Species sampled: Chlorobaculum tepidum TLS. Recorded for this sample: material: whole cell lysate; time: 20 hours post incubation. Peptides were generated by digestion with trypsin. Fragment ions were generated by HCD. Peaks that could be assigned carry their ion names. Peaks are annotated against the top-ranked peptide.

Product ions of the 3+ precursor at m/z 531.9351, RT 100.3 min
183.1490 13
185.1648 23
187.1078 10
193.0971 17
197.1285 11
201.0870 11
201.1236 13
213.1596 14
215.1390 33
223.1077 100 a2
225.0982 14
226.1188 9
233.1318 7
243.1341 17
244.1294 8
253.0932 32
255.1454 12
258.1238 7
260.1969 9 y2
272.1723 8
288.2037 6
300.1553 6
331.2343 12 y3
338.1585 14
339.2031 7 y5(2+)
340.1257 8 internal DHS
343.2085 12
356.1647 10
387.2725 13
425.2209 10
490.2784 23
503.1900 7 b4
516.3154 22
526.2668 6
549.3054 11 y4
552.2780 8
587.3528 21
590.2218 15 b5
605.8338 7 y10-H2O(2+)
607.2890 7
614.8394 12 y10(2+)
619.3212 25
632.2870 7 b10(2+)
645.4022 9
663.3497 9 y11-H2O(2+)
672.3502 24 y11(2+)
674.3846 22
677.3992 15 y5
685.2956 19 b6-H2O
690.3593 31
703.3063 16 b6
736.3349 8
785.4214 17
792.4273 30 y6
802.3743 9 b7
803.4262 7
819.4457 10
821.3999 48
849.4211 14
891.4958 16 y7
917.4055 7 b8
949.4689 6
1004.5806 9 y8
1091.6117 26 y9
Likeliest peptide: SYDHSLVDKW(+31.99)ALK
Conf.: very likely
Modifications: dioxidation on W10; Elemental formula: C72H108N18O23; Precursor mass error: -0.0 ppm; Bonds covered: 10 of 12; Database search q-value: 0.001; Neutral mass: 1592.783 Da; Order not fixed by the main ion series: S1-Y2, L12-K13